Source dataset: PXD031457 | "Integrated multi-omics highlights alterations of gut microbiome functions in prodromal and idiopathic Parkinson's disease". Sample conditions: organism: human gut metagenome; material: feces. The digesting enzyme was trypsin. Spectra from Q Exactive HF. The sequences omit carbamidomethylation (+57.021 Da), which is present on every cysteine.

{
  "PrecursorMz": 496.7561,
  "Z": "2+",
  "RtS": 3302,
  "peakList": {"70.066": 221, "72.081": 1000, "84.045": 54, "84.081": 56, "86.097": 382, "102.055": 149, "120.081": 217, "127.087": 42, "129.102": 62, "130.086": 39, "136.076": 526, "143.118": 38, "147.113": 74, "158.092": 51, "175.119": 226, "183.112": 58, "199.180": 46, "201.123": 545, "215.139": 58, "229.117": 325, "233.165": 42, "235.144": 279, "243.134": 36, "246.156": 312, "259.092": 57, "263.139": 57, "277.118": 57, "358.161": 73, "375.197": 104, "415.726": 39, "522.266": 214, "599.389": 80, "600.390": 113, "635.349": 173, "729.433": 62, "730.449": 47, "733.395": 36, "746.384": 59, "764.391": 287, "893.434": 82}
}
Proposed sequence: VEELFEAR
Assignment confidence: 0.50
Alternative assignments: VEEIFEAR - 0.50
Mass alone cannot separate the I and L versions.
Annotated peaks, assuming the first: imm. V (72.081) | imm. E-H2O (84.045) | imm. L/I (86.097) | imm. E (102.055) | imm. F (120.081) | y1-NH3 (158.092) | y1 (175.119) | a2 (201.123) | int. EL-CO (215.139) | b2 (229.117) | int. EL (243.134) | y2 (246.156) | int. EE (259.092) | int. FE (277.118) | b3 (358.161) | y3 (375.197) | y4 (522.266) | y5 (635.349) | y6-H2O (746.384) | y6 (764.391) | y7 (893.434)